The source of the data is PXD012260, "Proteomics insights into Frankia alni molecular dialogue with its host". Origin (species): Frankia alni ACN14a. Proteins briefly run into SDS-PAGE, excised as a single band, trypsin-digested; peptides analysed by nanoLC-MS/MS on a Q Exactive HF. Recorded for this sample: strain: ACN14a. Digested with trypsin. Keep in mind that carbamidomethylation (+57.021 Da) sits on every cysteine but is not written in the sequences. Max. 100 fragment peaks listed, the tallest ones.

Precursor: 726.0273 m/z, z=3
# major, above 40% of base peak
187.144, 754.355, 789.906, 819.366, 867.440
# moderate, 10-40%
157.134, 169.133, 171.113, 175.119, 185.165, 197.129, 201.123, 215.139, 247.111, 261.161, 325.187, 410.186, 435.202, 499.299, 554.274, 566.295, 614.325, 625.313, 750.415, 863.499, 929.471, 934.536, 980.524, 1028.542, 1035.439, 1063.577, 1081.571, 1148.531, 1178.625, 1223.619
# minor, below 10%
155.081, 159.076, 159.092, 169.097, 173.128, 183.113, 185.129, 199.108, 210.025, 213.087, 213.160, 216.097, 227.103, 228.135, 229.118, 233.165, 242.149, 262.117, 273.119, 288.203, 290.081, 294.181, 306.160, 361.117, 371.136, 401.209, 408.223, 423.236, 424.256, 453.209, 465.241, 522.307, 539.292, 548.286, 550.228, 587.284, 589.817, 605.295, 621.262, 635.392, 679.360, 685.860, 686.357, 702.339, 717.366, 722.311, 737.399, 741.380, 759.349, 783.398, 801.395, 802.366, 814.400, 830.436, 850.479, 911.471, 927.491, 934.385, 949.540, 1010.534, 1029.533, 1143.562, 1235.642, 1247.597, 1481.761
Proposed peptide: TIGGFEPVQVITDPTADEMR [very high, 99%]
PTMs: none
Precursor mass error: +3.8 ppm
Explained intensity: 37%
Backbone bonds with an ion: 14 of 19
Protein: EF-hand domain-containing protein (FRAAL2455, Q0RMZ2)
Residues: 30-49
Organism: Frankia alni
Observed mass: 2175.060 Da
Marked peaks: 175.119 (y(1)), 187.144 (a(2)), 197.129 (b(2)-H2O), 215.139 (b(2)), 228.135 (int. IGG), 262.117 (int. GGF), 306.160 (y(2)), 325.187 (int. PVQ), 410.186 (y(7)^2+), 424.256 (int. PVQV), 435.202 (y(3)), 550.228 (y(4)), 587.284 (b(6)-H2O), 605.295 (b(6)), 621.262 (y(5)), 702.339 (b(7)), 722.311 (y(6)), 783.398 (b(8)-H2O), 819.366 (y(7)), 911.471 (b(9)-H2O), 929.471 (b(9)), 934.385 (y(8)), 1010.534 (b(10)-H2O), 1028.542 (b(10)), 1035.439 (y(9)), 1148.531 (y(10)), 1247.597 (y(11))